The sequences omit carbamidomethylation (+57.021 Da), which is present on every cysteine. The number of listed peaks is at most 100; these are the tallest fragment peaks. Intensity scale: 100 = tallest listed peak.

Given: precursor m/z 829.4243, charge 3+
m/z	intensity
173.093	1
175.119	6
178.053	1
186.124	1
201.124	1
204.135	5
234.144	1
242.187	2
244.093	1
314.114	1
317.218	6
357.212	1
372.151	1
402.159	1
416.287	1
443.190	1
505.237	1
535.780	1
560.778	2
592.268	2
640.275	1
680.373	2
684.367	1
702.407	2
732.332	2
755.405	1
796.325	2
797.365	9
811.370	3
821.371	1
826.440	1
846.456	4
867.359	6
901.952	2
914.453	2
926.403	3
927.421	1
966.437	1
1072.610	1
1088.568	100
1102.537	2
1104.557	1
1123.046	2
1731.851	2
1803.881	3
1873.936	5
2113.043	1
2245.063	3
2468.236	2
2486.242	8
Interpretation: LKDQQAAAGNSSQDNKQANTVLGK (confidence 0.90)
Share of listed intensity explained: 22%
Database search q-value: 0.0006
From protein: Deadenylation-dependent mRNA-decapping factor PAT1 (PAT1, P25644)
Species: Saccharomyces cerevisiae
Measured neutral mass: 2485.251 Da
Residues the ladder does not order: L1-K2, G9-D14, N15-Q17, A18-T20, G23-K24
Assignments: 204.135: y2 | 317.218: y3 | 416.287: y4 | 702.407: y7 | 1072.610: y10 | 1731.851: y17 | 901.952: y18^2 | 1873.936: y19 | 2245.063: y22 | 1123.046: y22^2 | 242.187: b2 | 357.212: b3 | 684.367: b6 | 755.405: b7 | 826.440: b8 | 186.124: y2-18 | 2113.043: y21-17 | 2486.242: p

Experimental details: Species in the dataset: Chlamydomonas reinhardtii and Saccharomyces cerevisiae. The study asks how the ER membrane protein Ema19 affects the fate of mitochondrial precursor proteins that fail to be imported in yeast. Experimental condition: material: cell lysate; medium: full medium with 2% glucose; extract: GFP-Trap co-immunoprecipitation, on-bead tryptic digest. Proteolysis was carried out with trypsin. MS used: Q Exactive HF. Fragments with a clear isotope pattern were recalculated as singly charged ions.